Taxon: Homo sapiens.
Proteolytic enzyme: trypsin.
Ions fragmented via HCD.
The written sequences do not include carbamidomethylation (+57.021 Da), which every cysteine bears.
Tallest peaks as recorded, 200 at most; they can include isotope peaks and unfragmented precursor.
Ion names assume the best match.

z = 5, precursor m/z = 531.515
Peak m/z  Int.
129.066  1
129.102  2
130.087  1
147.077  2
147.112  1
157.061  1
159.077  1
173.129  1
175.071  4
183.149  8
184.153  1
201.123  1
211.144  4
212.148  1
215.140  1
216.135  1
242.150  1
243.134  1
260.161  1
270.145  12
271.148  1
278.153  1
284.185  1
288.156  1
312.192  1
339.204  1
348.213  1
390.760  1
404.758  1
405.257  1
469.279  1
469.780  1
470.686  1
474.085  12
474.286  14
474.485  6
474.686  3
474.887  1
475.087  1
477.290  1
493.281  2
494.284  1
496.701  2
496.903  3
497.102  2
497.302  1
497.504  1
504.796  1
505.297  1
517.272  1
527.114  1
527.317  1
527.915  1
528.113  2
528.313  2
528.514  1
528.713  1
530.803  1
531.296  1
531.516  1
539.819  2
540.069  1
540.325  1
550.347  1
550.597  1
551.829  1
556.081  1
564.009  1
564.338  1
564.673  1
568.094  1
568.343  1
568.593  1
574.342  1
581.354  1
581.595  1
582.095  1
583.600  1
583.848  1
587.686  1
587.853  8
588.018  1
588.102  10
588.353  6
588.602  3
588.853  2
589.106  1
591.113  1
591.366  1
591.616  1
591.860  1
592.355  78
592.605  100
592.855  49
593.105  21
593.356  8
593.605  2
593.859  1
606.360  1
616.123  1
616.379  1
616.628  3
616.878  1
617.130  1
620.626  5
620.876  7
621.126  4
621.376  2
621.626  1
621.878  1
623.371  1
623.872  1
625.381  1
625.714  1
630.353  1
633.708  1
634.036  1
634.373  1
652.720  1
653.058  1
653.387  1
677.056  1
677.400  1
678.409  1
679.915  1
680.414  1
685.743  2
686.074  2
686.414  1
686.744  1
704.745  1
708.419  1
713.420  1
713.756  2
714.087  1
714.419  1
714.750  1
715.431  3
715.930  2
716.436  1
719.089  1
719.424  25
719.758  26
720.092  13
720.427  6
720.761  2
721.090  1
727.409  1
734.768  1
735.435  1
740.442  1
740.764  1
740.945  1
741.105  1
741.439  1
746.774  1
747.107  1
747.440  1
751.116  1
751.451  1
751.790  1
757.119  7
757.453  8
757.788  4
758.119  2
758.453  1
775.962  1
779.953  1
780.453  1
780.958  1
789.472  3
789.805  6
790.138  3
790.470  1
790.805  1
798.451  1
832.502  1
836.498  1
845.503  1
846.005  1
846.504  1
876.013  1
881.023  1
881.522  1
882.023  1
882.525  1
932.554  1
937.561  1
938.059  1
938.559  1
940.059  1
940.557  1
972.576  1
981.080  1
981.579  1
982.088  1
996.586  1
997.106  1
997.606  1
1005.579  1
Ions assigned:
  129.10 y1-H2O
  130.09 y1-NH3
  147.08 a2
  147.11 y1
  157.06 b2-H2O
  175.07 b2
  260.16 a3
  270.15 b3-H2O
  271.15 b3-H2O isotope
  278.15 y2
  288.16 b3
  339.20 y6++
  474.09 y21^5
  474.29 y21^5 isotope
  474.49 y21^5 2nd isotope
  474.69 y21^5 3rd isotope
  477.29 y13+++
  493.28 y4
  494.28 y4 isotope
  496.70 y22^5
  496.90 y22^5 isotope
  497.10 y22^5 2nd isotope
  497.30 y22^5 3rd isotope
  527.92 parent-H2O^5
  528.11 parent-NH3^5
  528.31 parent-NH3^5 isotope
  528.51 parent-NH3^5 2nd isotope
  528.71 parent-NH3^5 3rd isotope
  531.52 parent^5
  539.82 b10-NH3++
  540.33 b10-NH3++ isotope
  606.36 y5
  623.37 y11++
  623.87 y11++ isotope
  652.72 y17+++
  653.06 y17+++ isotope
  653.39 y17+++ 2nd isotope
  677.40 y6
  678.41 y6 isotope
  679.92 y12++
  680.41 y12++ isotope
  685.74 y18+++
  686.07 y18+++ isotope
  686.41 y18+++ 2nd isotope
  686.74 y18+++ 3rd isotope
  715.43 y13++
  715.93 y13++ isotope
  716.44 y13++ 2nd isotope
  719.42 y19+++
  719.76 y19+++ isotope
  720.09 y19+++ 2nd isotope
  720.43 y19+++ 3rd isotope
  757.12 y20+++
  757.45 y20+++ isotope
  757.79 y20+++ 2nd isotope
  758.12 y20+++ 3rd isotope
  779.95 y14++
  780.45 y14++ isotope
  780.96 y14++ 2nd isotope
  789.47 y21+++
  789.81 y21+++ isotope
  790.14 y21+++ 2nd isotope
  790.47 y21+++ 3rd isotope
  832.50 b15++
  836.50 y15++
Likeliest peptide: SSIPITVRQLEAIVRIAEALSKMK (90%)
Theoretical neutral mass: 2652.5360 Da | Explained intensity: 34% | Backbone bonds with an ion: 17 of 23 | Measured neutral mass: 2652.539 Da | Residues whose order the peaks leave open: R8-Q9, V14-R15, I16-E18, S21-K22